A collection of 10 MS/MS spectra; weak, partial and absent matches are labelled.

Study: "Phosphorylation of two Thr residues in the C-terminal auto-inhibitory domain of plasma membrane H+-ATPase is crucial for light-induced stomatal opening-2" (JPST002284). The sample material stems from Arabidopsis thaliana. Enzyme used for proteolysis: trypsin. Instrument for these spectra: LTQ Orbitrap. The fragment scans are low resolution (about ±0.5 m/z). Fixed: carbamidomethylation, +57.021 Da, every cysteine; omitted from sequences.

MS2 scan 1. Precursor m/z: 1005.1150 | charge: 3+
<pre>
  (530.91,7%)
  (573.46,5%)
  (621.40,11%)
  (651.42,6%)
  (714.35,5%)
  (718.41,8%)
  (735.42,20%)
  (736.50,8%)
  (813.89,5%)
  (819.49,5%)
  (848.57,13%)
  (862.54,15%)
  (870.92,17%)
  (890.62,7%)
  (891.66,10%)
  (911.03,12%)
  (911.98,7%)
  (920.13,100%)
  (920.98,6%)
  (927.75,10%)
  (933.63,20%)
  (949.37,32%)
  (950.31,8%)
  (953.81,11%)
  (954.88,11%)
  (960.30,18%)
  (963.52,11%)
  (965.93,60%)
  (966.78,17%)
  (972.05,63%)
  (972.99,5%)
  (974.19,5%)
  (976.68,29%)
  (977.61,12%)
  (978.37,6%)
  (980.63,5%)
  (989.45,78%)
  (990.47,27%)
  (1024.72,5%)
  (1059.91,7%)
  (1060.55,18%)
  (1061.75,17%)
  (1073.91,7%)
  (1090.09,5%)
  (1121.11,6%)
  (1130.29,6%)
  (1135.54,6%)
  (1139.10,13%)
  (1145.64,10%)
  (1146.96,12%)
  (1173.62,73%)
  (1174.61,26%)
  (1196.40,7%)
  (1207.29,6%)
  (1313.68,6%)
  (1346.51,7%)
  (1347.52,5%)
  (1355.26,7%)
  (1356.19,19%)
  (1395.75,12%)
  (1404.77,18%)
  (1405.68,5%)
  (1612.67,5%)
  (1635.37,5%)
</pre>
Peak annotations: 621.40 [y7]; 735.42 [y8 +N]; 848.57 [y9 +L]; 949.37 [y10 +T]; 1145.64 [y12 +PV]; 573.46 [y12 2+]; 891.66 [y18 2+]; 920.13 [y19 2+ +G]; 976.68 [y20 2+ +I]; 819.49 [b7]; 989.45 [b9 +AV]; 1060.55 [b10 +A]; 530.91 [b10 2+]; 1173.62 [b11 +I]; 1612.67 [b16]; 1355.26 [b27 2+]; 1404.77 [b28 2+ +V]; 651.42 [y14-H3PO4 2+]; 813.89 [y17-H3PO4 2+]; 870.92 [y19-H3PO4 2+]; 911.03 [y19-H2O 2+]; 927.75 [y20-H3PO4 2+]; 714.35 [b15-H3PO4 2+]; 933.63 [b19-H3PO4 2+]; 1090.09 [b22-H3PO4 2+]; 1146.96 [b23-H3PO4 2+]; 1395.75 [b28-H2O 2+]; 718.41 [b6 or y8-NH3]; 972.05 [precursor-H3PO4 3+]; 736.50 [y8 13C]; 950.31 [y10 13C]; 990.47 [b9 13C]; 1174.61 [b11 13C]
Peptide: KDEEDTTAVAIGGS[Phospho]ASSS[Phospho]PVTLNGGGFVGK via the M+2 peak - uncertain, 60% or KDEEDTTAVAIGGS[Phospho]ASS[Phospho]SPVTLNGGGFVGK via the M+2 peak - outside chance, 15% or KDEEDTTAVAIGGSAS[Phospho]SS[Phospho]PVTLNGGGFVGK via the M+2 peak - outside chance, 10%

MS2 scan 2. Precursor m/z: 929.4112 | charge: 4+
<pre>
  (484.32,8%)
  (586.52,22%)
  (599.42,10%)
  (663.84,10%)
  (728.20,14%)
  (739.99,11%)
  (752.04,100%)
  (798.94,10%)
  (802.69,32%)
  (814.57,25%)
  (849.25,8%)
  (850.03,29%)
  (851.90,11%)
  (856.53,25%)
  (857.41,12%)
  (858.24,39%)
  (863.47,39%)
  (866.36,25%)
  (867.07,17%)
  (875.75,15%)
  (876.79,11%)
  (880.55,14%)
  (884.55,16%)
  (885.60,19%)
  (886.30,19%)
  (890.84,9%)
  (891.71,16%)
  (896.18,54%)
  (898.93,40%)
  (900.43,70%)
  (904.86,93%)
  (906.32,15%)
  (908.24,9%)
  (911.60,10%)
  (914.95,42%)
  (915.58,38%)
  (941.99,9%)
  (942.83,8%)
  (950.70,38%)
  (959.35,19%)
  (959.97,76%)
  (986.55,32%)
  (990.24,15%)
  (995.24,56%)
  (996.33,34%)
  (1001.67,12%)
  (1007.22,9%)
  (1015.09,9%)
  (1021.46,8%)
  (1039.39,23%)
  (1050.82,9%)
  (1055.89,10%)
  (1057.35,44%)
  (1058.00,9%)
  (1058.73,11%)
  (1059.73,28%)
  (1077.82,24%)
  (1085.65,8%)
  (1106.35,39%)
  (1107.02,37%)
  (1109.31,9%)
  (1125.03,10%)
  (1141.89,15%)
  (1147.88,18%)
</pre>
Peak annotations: 586.52 [y5]; 752.04 [y14 2+]; 802.69 [y15 2+ +T]; 866.36 [y16 2+ +Q]; 959.97 [y18 2+ +AD]; 995.24 [y19 2+ +A]; 484.32 [b4]; 599.42 [b5 +D]; 728.20 [b6 +E]; 1055.89 [b18 2+]; 1106.35 [b19 2+ +T]; 856.53 [y8-NH3]; 885.60 [b16-H3PO4 2+]; 1007.22 [b18-H3PO4 2+]; 1039.39 [b9-H2O or y28 3+]; 1057.35 [b9 or b19-H3PO4 2+]; 1059.73 [y10 or y20 2+]; 904.86 [precursor-H3PO4 4+]; 857.41 [y8-NH3 13C]
Peptide: WSPLDESELS[Phospho]QDEEAADQTGQEEDASTVPLTKK via the M+1 peak - outside chance, 30% or WS[Phospho]PLDESELSQDEEAADQTGQEEDASTVPLTKK via the M+1 peak - outside chance, 30% or WSPLDES[Phospho]ELSQDEEAADQTGQEEDASTVPLTKK via the M+1 peak - outside chance, 25%

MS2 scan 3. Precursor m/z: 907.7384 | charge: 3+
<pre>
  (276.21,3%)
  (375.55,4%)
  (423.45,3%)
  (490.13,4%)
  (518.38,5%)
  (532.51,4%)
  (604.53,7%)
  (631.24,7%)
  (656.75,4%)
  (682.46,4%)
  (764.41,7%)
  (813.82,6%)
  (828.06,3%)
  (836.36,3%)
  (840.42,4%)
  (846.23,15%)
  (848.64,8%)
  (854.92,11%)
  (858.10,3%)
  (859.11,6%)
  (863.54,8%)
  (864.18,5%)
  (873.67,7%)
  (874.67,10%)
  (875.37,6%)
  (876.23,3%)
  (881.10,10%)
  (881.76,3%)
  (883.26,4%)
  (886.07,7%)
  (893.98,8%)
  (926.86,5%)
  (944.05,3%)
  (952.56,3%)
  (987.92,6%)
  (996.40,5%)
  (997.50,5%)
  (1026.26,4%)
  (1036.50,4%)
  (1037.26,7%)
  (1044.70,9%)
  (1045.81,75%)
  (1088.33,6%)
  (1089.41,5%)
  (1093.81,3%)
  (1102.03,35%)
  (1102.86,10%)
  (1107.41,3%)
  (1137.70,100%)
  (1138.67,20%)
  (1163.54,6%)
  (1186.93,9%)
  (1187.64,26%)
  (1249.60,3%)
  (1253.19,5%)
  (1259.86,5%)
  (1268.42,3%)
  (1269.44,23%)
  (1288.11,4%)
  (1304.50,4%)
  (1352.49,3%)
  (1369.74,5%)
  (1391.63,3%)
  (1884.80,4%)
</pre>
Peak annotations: 276.21 [y2 +EK]; 883.26 [y7]; 656.75 [y11 2+]; 987.92 [y16 2+]; 1045.81 [y17 2+ +D]; 1102.03 [y18 2+ +L]; 1137.70 [y19 2+ +A]; 1186.93 [y20 2+ +V]; 1268.42 [y21 2+ +Y]; 518.38 [b5]; 631.24 [b6 +L]; 996.40 [y17-H3PO4 2+]; 1036.50 [y17-H2O 2+]; 1391.63 [b12-NH3]; 846.23 [y21 3+ or b15-H2O 2+]; 874.67 [precursor-H3PO4 3+]
Peptide: LAYVALDYEQELETAKS[Phospho]SS[Phospho]SVEK via the M+1 peak - outside chance, 20% or LAYVALDYEQELETAKS[Phospho]SSS[Phospho]VEK via the M+1 peak - outside chance, 20% or LAYVALDYEQELETAKSS[Phospho]S[Phospho]SVEK via the M+1 peak - outside chance, 15% or LAYVALDYEQELETAKSS[Phospho]SS[Phospho]VEK via the M+1 peak - outside chance, 15%

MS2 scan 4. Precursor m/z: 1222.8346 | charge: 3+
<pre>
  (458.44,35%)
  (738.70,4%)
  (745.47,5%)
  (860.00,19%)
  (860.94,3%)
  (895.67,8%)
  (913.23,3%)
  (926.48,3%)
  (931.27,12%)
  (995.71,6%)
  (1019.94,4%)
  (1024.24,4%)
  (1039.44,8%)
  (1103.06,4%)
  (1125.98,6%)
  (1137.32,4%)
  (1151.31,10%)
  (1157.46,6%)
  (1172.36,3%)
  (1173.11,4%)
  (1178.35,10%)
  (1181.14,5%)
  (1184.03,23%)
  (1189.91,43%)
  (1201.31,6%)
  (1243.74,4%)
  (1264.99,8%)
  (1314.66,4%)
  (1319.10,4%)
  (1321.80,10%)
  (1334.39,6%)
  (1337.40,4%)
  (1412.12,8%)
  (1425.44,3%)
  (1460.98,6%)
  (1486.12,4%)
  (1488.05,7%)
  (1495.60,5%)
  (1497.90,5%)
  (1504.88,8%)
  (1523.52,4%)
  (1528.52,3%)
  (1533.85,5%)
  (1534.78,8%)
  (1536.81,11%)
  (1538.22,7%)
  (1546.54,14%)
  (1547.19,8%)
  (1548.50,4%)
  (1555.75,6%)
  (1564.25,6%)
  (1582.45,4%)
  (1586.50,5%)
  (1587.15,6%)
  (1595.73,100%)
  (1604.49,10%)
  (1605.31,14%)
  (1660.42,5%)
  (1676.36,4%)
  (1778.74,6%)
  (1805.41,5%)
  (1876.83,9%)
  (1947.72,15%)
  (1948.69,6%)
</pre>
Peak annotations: 458.44 [y4]; 745.47 [y7 +STV]; 738.70 [y14 2+]; 860.00 [y16 2+ +DQ]; 931.27 [y18 2+ +AA]; 995.71 [y19 2+ +E]; 1321.80 [y24 2+]; 1876.83 [b15]; 1947.72 [b16 +A]; 1504.88 [b26 2+]; 1337.40 [y25-H3PO4 2+]; 926.48 [b8-H3PO4]; 1778.74 [b15-H3PO4]; 1125.98 [b20-H3PO4 2+]; 1319.10 [b23-H3PO4 2+]; 1412.12 [b25-H3PO4 2+]; 1546.54 [b27-H2O 2+]; 1595.73 [b28-H2O 2+]; 1604.49 [b29-H3PO4 2+]; 1948.69 [b16 13C]
Peptide: WS[Phospho]PLDESELS[Phospho]QDEEAADQTGQEEDASTVPLTK via the M+1 peak - favoured, 75% or WSPLDES[Phospho]ELS[Phospho]QDEEAADQTGQEEDASTVPLTK via the M+1 peak - outside chance, 10%

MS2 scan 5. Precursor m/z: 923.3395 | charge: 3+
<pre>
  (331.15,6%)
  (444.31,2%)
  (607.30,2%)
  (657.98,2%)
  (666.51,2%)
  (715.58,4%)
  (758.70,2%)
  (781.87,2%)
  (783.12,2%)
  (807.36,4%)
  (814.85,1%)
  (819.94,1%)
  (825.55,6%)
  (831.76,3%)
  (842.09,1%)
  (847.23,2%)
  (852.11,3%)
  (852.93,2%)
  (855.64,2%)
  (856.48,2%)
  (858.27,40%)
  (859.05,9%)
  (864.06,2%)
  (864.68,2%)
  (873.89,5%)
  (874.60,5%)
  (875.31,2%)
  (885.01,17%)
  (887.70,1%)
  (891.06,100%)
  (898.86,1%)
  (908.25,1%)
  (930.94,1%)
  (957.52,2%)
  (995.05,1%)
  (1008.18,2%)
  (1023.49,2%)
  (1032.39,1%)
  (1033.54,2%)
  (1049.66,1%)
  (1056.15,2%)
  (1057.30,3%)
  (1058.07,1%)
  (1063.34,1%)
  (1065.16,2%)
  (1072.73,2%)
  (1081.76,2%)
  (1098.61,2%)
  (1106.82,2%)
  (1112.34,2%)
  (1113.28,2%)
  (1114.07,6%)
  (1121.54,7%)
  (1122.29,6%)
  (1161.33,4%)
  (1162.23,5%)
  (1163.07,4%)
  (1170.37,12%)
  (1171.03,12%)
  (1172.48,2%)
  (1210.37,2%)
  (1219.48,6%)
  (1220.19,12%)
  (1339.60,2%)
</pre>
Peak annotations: 331.15 [y3 +PSK]; 1057.30 [y9]; 1339.60 [y11 +S[Phospho]D]; 831.76 [y14 2+ +HAD]; 1220.19 [y20 2+]; 856.48 [b15 2+]; 783.12 [y14-H3PO4 2+]; 1023.49 [y18-H3PO4 2+]; 1106.82 [y19-H3PO4 2+]; 807.36 [b15-H3PO4 2+]; 1114.07 [b20-H3PO4 2+]; 1170.37 [b21-H3PO4 2+]; 1210.37 [b21-H2O 2+]; 891.06 [precursor-H3PO4 3+]
Peptide: GGDVES[Phospho]GKS[Phospho]EHADS[Phospho]DSDTFYIPSK - favoured, 75% or GGDVES[Phospho]GKS[Phospho]EHADSDS[Phospho]DTFYIPSK - outside chance, 5%

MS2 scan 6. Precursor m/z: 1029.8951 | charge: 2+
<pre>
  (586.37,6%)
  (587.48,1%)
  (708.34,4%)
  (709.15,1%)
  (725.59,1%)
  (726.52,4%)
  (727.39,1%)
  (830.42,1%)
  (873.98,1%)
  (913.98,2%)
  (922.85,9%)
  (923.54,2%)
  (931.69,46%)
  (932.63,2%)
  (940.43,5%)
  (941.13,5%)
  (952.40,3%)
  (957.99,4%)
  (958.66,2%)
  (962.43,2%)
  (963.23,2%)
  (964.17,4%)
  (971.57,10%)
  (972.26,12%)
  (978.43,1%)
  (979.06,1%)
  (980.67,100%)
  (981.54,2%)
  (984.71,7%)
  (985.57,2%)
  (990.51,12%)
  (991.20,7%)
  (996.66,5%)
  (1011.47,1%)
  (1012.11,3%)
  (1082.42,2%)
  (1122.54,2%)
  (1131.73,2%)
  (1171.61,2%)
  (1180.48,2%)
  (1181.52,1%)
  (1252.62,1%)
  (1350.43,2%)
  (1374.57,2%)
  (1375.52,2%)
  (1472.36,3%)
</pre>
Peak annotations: 586.37 [y5]; 972.26 [y16 2+]; 708.34 [b6]; 1472.36 [b12]; 1252.62 [y11-H3PO4]; 922.85 [y16-H3PO4 2+]; 1374.57 [b12-H3PO4]; 980.67 [precursor-H3PO4 2+]; 587.48 [y5 13C]; 709.15 [b6 13C]; 1375.52 [b12-H3PO4 13C]
Peptide: DFSRSDSS[Phospho]VS[Phospho]EDGPKER via the M+1 peak - outside chance, 15% or DFSRSDS[Phospho]SVS[Phospho]EDGPKER via the M+1 peak - outside chance, 15%

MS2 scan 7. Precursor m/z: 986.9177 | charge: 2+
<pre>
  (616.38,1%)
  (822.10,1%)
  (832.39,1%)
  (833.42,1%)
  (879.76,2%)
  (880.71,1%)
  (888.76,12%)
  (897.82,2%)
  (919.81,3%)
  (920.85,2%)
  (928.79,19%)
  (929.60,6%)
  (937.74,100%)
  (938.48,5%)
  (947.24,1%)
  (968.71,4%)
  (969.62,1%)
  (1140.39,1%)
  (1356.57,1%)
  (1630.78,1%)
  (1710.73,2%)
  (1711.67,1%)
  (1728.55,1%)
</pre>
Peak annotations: nothing assigned
Peptide: not identified

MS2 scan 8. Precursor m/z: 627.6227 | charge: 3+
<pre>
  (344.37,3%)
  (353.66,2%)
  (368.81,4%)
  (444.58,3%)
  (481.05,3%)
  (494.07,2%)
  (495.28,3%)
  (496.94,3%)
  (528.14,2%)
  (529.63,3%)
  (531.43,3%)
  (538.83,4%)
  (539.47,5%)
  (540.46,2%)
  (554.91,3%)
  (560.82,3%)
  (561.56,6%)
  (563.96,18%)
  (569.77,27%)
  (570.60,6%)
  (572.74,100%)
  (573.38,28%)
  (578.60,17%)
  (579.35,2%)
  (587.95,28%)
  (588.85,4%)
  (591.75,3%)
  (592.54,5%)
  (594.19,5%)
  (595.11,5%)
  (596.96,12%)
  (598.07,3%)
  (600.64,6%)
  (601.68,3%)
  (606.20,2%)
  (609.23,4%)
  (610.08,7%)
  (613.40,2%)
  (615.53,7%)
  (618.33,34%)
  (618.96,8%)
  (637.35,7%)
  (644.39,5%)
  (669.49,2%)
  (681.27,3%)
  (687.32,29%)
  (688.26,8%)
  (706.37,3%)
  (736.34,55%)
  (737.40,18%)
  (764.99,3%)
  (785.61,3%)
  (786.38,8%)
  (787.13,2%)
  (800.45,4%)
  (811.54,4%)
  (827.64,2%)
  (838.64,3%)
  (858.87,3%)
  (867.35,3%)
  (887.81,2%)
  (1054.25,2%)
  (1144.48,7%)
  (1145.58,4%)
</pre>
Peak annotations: 609.23 [y5]; 706.37 [y6 +P]; 1144.48 [y10]; 572.74 [y10 2+]; 764.99 [y14 2+]; 637.35 [b6]; 736.34 [b7 +V]; 867.35 [b16 2+]; 563.96 [y10-H2O 2+]; 495.28 [b10-H3PO4 2+]; 538.83 [b11-H3PO4 2+]
Peptide: THLADVVPSS[Phospho]SPTTMEK via the M+1 peak - uncertain, 40% or THLADVVPS[Phospho]SSPTTMEK via the M+1 peak - outside chance, 30% or THLADVVPSSS[Phospho]PTTMEK via the M+1 peak - outside chance, 20%

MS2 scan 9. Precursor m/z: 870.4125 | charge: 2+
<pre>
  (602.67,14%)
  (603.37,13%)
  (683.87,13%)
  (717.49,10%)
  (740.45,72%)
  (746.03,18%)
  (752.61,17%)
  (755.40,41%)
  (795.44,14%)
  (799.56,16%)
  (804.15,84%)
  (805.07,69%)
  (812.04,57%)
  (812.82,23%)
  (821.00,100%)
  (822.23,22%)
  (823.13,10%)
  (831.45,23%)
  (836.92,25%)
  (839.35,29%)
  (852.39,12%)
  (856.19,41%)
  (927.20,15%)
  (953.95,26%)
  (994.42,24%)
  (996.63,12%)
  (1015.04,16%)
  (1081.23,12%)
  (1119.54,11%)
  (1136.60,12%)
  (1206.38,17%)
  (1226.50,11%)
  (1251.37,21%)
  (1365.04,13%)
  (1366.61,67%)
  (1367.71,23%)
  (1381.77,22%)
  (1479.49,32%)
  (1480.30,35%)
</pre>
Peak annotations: 603.37 [y5]; 1226.50 [y10]; 856.19 [b8]; 1136.60 [b10 +S[Phospho]L]; 1251.37 [b11 +D]; 1366.61 [b12 +D]; 1479.49 [b13 +L]; 839.35 [b8-NH3]; 821.00 [precursor-H3PO4 2+]; 1367.71 [b12 13C]; 1480.30 [b13 13C]
Peptide: LLTANDDLS[Phospho]LDDLQI via the M+1 peak - secure, 98%
Intensity explained: 35%
Cleavages seen: 6 of 14
Order not shown by the fragments: L1-N5, D6-L8, S9-L10, Q14-I15

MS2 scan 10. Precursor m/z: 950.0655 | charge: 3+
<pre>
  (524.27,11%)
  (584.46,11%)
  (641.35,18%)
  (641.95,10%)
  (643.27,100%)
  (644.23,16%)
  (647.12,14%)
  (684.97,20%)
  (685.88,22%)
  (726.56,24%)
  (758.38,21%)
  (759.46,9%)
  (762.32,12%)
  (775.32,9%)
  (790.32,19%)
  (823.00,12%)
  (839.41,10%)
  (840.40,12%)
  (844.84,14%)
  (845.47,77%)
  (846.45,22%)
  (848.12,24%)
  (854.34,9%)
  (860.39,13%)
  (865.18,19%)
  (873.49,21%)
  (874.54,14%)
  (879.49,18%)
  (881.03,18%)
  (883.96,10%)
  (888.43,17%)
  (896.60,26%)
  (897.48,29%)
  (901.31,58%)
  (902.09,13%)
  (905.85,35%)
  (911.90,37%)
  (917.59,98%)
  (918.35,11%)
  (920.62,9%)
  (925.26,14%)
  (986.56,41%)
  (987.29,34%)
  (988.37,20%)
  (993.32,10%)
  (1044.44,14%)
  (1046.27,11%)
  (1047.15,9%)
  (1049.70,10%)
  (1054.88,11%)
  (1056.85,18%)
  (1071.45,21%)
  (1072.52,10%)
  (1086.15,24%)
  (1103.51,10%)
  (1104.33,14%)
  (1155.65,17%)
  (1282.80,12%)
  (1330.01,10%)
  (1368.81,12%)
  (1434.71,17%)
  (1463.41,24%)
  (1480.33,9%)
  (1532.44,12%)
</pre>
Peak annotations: 643.27 [y5]; 758.38 [y6 +D]; 845.47 [y7 +S]; 1071.45 [y9 +LI]; 641.35 [y11 2+ +PL]; 1368.81 [y12 +S]; 684.97 [y12 2+]; 790.32 [y14 2+ +PI]; 873.49 [y15 2+ +S[Phospho]]; 986.56 [y17 2+ +PE]; 1044.44 [y18 2+ +D]; 762.32 [b6]; 1480.33 [b12]; 1046.27 [b18 2+]; 840.40 [b15-H3PO4 2+]; 917.59 [precursor-H3PO4 3+]; 644.23 [y5 13C]; 759.46 [y6 13C]; 846.45 [y7 13C]; 1072.52 [y9 13C]
Peptide: QKS[Phospho]NGS[Phospho]DPES[Phospho]PISPLLISDPQNER - favoured, 70% or QKSNGS[Phospho]DPES[Phospho]PIS[Phospho]PLLISDPQNER - outside chance, 10% or QKS[Phospho]NGSDPES[Phospho]PIS[Phospho]PLLISDPQNER - outside chance, 5% or QKS[Phospho]NGS[Phospho]DPESPIS[Phospho]PLLISDPQNER - outside chance, 5%